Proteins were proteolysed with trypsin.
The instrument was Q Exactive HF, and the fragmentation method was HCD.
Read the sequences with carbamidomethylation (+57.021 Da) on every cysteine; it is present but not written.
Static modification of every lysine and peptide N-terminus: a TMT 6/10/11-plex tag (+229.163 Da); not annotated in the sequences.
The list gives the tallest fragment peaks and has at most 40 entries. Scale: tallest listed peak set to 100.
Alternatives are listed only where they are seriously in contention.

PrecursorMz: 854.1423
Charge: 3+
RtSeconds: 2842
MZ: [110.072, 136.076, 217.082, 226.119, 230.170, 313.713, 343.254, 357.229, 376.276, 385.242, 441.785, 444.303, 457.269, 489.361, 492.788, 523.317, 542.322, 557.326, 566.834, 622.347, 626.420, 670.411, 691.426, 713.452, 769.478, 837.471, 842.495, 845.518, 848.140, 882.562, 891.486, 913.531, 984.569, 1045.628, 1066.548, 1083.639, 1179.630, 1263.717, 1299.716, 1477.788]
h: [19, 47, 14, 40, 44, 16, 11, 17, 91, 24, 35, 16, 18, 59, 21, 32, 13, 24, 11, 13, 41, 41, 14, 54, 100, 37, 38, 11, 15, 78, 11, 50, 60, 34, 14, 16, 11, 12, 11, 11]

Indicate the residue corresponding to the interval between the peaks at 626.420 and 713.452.
The residue mass of serine (S) is 87.032, which matches the gap of 87.032.

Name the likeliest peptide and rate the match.
1. NNVLVLYSESEVAAESHLK	firm, 99%

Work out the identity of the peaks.
110.072 immonium H, 136.076 immonium Y, 217.082 internal-SE, 230.170 intact tag, 313.713 y3++, 357.229 y4++, 376.276 y1+, 457.269 y6++, 489.361 y2+, 492.788 y7++, 542.322 y8++, 557.326 b3+, 626.420 y3+, 670.411 b4+, 713.452 y4+, 769.478 b5+, 842.495 y5+, 848.140 precursor-H2O+++, 882.562 b6+, 913.531 y6+, 984.569 y7+, 1045.628 b7+, 1083.639 y8+, 1299.716 y10+, 1477.788 b11+

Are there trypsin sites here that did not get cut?
No.

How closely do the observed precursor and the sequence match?
Using the theoretical m/z of 854.1389, one obtains an error of +3.9 ppm.

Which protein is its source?
Protein disulfide-isomerase A5 (Pdia5, Q5I0H9), residues 45 to 63.

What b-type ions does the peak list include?
b3, b4, b5, b6, b7 and b11.